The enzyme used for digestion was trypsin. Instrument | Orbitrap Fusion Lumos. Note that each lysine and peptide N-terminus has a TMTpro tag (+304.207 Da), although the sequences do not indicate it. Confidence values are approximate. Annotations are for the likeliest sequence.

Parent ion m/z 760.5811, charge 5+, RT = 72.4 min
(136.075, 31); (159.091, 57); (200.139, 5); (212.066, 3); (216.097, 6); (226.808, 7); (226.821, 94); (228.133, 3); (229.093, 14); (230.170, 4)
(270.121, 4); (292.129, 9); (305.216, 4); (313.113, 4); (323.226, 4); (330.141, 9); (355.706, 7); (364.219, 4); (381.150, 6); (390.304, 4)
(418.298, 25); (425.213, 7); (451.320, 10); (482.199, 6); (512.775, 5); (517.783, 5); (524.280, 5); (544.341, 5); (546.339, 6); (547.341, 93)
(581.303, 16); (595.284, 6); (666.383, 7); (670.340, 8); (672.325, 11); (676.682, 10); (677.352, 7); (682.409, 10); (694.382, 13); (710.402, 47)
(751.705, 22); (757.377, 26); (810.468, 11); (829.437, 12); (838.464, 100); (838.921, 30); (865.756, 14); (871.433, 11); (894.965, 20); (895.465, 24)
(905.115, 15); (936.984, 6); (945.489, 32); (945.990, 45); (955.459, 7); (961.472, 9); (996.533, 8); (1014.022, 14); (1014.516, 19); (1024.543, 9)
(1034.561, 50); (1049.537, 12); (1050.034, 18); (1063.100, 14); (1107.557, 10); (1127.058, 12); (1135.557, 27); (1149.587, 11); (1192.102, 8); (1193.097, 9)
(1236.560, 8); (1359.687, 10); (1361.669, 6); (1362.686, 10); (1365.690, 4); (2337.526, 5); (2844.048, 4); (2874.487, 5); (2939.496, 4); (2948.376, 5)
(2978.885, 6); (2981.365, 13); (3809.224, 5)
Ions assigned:
y3 425.21
y4 524.28
y5 581.30
y6 694.38
b1 418.30
b2 547.34
b3 710.40
b4 838.46
b5 1024.54
y6-NH3 677.35
y10-CH4SO 1034.56
a1 390.30
a3 682.41
a4 810.47
internal TNN 330.14
internal GDAH 381.15
immonium Y 136.08
immonium W 159.09
intact tag 305.22
Top hit: LEYQWTNNIGDAHTIGTRPDNGM[+15.9949]LSLGVSYR
How sure: probable
Modified residues: oxidation on M23
Molecular formula: C159[13C]7H257N45[15N]2O53S
Monoisotopic mass: 3797.8756 Da
Precursor error: -1.7 ppm
Matched intensity: 40%
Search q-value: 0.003
Order taken from the database: T6-S25, S29-R31